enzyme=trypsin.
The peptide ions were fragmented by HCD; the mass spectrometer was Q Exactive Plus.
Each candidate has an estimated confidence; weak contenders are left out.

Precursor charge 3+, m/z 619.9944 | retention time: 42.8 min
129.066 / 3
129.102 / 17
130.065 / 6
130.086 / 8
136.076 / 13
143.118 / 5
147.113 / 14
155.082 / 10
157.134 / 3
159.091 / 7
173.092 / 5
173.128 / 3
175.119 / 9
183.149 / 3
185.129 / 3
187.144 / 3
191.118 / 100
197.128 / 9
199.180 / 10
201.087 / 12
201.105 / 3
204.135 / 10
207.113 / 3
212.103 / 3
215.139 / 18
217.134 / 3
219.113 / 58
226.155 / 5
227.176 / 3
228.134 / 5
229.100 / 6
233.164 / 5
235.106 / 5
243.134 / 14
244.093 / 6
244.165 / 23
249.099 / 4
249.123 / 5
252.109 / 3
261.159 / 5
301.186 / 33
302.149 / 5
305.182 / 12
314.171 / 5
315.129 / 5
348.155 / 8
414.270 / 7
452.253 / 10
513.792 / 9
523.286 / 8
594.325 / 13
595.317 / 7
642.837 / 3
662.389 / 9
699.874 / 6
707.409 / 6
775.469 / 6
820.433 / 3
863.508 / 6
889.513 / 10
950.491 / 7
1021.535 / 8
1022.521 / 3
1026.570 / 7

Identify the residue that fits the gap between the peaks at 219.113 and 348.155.
The match is glutamate (E): gap 129.042, residue mass 129.043.

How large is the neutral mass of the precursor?
The value is 1856.961 Da, the product of (m/z − 1.00728) and 3.

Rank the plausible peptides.
1) FAEILEEHNITFIGPK | 0.99

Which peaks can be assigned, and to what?
129.102 [y1-H2O]; 130.086 [y1-NH3]; 147.113 [y1]; 155.082 [int. GP]; 173.092 [int. AE-CO]; 187.144 [int. IT-CO]; 191.118 [a2]; 197.128 [int. IT-H2O]; 199.180 [int. IL-CO]; 201.087 [int. AE]; 201.105 [b2-H2O]; 215.139 [int. IT]; 219.113 [b2]; 226.155 [y2-H2O]; 227.176 [int. IL]; 228.134 [int. NI]; 233.164 [int. FI-CO]; 243.134 [int. EI]; 244.165 [y2]; 249.123 [int. TF]; 252.109 [int. HN]; 261.159 [int. FI]; 301.186 [y3]; 314.171 [int. AEI]; 348.155 [b3]; 414.270 [y4]; 513.792 [y9 2+]; 642.837 [y11 2+]; 662.389 [y6]; 775.469 [y7]; 820.433 [y14 2+]; 889.513 [y8]; 1026.570 [y9]

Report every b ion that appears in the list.
b2 and b3.

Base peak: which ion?
m/z 191.118 is identified as a2, representing the first 2 residues (FA), charge 1+, minus CO.

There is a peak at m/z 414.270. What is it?
The identity of the m/z 414.270 peak is y4: the last 4 residues (IGPK), charge 1+.

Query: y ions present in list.
y1, y2, y3, y4, y6, y7, y8, y9, y11 and y14.